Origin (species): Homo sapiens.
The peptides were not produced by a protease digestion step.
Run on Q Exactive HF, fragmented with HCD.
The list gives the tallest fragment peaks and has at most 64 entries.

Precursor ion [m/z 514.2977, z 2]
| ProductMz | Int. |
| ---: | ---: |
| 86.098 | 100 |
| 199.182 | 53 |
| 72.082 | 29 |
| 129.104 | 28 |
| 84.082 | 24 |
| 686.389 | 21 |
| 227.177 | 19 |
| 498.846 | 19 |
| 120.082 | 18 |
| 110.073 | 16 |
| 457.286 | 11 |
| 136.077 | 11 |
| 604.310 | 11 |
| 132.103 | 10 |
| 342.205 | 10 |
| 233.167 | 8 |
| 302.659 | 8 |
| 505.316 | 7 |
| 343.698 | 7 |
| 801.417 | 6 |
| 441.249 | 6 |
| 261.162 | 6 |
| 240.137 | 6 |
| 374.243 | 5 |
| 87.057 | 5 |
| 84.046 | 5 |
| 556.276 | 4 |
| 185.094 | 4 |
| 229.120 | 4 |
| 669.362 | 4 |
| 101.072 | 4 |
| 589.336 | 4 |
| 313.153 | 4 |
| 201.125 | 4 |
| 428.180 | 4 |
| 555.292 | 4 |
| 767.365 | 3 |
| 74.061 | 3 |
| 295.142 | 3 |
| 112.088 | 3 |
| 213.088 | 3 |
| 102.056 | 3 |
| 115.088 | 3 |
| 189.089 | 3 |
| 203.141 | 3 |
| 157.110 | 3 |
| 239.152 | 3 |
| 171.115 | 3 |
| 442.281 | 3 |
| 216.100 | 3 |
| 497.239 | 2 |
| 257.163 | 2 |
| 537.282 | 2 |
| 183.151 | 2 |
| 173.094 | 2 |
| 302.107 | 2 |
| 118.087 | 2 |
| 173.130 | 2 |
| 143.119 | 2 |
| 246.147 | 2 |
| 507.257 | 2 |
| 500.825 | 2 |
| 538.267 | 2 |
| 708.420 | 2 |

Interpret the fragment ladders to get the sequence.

Precursor (2+) at m/z 514.2977: neutral mass 1026.581 Da.

y ions, from the C-terminus, starting at water plus a proton (19.018):
y1 132.103: +113.085 = L/I
y2 246.147: +114.044 = N
y3 374.243: +128.096 = K
y5 589.336: +215.093 = a gap that fits N + T, or Q + S (order open)
y6 686.389: +97.053 = P
y7 801.417: +115.028 = D
The gap from the last y ion to the whole peptide (MH+) is 226.17, which corresponds to a mass that would fit L/I + L/I

b ladder as read from the N-terminus, with a proton (1.007) as the base:
b2 227.177: +226.170 = a mass that would fit L/I + L/I
b3 342.205: +115.028 = D

That gives [gap 226.170]DP[gap 215.093]KNL; these steps do not settle the rest. Leu and Ile weigh the same, so both are written L.

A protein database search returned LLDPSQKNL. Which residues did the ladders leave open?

LL weighs 226.168, for the gap of 226.170.
SQ weighs 215.091, for the gap of 215.093.
Its calculated mass is 1026.571 Da, and the precursor gives 1026.581.

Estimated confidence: 0.99
Assignments: L/I immonium at 86.10 | a2+ at 199.18 | K-NH3 immonium at 84.08 | y6+ at 686.39 | b2+ at 227.18 | y1+ at 132.10 | b3+ at 342.21 | y6++ at 343.70 | y7+ at 801.42 | int(PSQK) at 441.25 | y3+ at 374.24 | N immonium at 87.06 | Q-NH3 immonium at 84.05 | int(PS) at 185.09 | y2-NH3+ at 229.12 | y6-NH3+ at 669.36 | Q immonium at 101.07 | y5+ at 589.34 | int(PSQ) at 313.15 | int(DPSQ) at 428.18 | int(PSQKN) at 555.29 | int(PSQ-H2O) at 295.14 | int(DP) at 213.09 | int(SQ) at 216.10 | int(QK) at 257.16 | y2+ at 246.15